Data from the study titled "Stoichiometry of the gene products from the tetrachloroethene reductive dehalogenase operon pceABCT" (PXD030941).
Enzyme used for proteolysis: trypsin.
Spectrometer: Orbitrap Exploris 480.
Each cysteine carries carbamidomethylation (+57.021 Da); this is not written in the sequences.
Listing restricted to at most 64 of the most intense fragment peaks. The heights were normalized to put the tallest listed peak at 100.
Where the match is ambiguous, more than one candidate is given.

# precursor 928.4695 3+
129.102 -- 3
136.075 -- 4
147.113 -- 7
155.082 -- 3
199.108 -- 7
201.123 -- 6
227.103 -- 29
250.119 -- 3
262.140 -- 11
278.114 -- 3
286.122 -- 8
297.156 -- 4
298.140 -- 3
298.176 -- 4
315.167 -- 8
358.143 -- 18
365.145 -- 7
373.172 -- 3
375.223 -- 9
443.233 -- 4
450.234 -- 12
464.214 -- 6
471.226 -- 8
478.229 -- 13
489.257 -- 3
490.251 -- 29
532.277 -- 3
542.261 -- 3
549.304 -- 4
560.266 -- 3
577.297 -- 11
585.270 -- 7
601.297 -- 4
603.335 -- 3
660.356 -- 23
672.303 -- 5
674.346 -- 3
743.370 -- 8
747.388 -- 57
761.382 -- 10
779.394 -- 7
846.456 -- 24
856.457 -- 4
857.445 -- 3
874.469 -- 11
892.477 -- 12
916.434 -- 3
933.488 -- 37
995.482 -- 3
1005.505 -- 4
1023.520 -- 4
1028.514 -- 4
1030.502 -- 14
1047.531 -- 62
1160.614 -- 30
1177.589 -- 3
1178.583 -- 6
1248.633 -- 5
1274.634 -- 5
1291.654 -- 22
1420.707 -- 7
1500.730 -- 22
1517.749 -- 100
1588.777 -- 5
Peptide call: LSNYVTTLMATAPEMLNSVSGIDLDK
Estimated confidence: 0.99
Molecular formula: C120H199N29O42S2; Precursor error: +3.5 ppm; Intensity explained: 92%; Cleavages seen: 22 of 25; Order taken from the database: L1-S2, A10-T11
Fragment matches:
- 147.113: y1
- 262.140: y2
- 375.223: y3
- 490.251: y4
- 603.335: y5
- 660.356: y6
- 747.388: y7
- 846.456: y8
- 933.488: y9
- 1047.531: y10
- 1160.614: y11
- 1291.654: y12
- 1420.707: y13
- 1517.749: y14
- 1588.777: y15
- 201.123: b2
- 315.167: b3
- 478.229: b4
- 577.297: b5
- 779.394: b7
- 892.477: b8
- 1023.520: b9
- 129.102: y1-18
- 1030.502: y10-17
- 1274.634: y12-17
- 1500.730: y14-17
- 297.156: b3-18
- 298.140: b3-17
- 560.266: b5-17
- 761.382: b7-18
- 874.469: b8-18
- 1005.505: b9-18
- 1177.589: b11-18
- 1178.583: b11-17
- 1248.633: b12-18
- 450.234: a4
- 549.304: a5
- 199.108: int(PE-28)
- 227.103: int(PE)
- 250.119: int(NY-28)
- 278.114: int(NY)
- 358.143: int(PEM)
- 365.145: int(SNY)
- 373.172: int(SGID)
- 464.214: int(SNYV)
- 471.226: int(PEML)
- 585.270: int(PEMLN)
- 672.303: int(PEMLNS)
- 136.075: immonium Y